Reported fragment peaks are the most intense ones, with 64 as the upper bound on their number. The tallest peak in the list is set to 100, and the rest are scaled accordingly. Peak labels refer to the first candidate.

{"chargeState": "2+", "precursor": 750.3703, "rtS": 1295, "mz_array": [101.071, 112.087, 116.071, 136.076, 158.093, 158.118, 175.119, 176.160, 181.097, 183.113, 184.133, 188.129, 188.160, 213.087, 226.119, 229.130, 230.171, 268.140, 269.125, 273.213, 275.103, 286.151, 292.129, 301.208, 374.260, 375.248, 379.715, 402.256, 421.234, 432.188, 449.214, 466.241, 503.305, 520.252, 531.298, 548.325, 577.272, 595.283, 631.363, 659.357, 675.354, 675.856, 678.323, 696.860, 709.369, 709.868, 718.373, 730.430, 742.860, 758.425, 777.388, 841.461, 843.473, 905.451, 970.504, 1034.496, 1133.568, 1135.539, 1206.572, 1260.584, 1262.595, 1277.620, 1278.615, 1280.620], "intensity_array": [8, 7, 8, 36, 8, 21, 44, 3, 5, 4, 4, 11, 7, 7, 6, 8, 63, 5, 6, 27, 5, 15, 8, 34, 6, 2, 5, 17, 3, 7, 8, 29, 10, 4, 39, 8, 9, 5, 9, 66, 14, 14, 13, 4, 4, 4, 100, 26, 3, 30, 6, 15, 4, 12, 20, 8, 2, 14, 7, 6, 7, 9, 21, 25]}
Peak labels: y1 at 175.12, y3 at 466.24, y4 at 595.28, b1 at 301.21, b2 at 402.26, b3 at 531.30, b4 at 659.36, b5 at 758.43, b7 at 1034.50, y1-NH3 at 158.09, y2-NH3 at 286.15, y3-NH3 at 449.21, y4-H2O at 577.27, y5-CH4SO at 678.32, y6-CH4SO at 777.39, y7-CH4SO at 905.45, y9-CH4SO at 1135.54, b6-CH4SO at 841.46, b7-CH4SO at 970.50, b8-CH4SO at 1133.57, a1 at 273.21, a2 at 374.26, a3 at 503.31, a4 at 631.36, a5 at 730.43, precursor-CH4SO²⁺ at 718.37, int. YQ at 292.13, immonium Q at 101.07, immonium R-NH3 at 112.09, immonium Y at 136.08, whole tag at 230.17
Top candidate: (+229.16)-ATEQVM(+15.99)EYQR
Probability correct: 99%
PTMs: a TMT 6/10/11-plex tag on the N-terminus and oxidation on M6; Molecular formula: C60[13C]4H103N16[15N]O22S; Calculated mass: 1498.7289 Da; Precursor error: -1.9 ppm; Intensity explained: 73%; Protein: DnaJ homolog subfamily C member 28 (Dnajc28, Q8VCE1); Neutral mass: 1498.726 Da

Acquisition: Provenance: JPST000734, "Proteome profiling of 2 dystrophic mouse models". Organism of origin: Mus musculus. Sample details: strain: C57BL/6 background; material: tibialis anterior muscle; health: mixed: healthy and Duchenne muscular dystrophy models; time: 80 weeks of age; multiplexed genotypes: wild type, mdx, mdx52 (3 mice each); fraction: IEF fraction 48. Digestion protease: trypsin. Fragmentation was carried out by HCD, with Q Exactive as the instrument.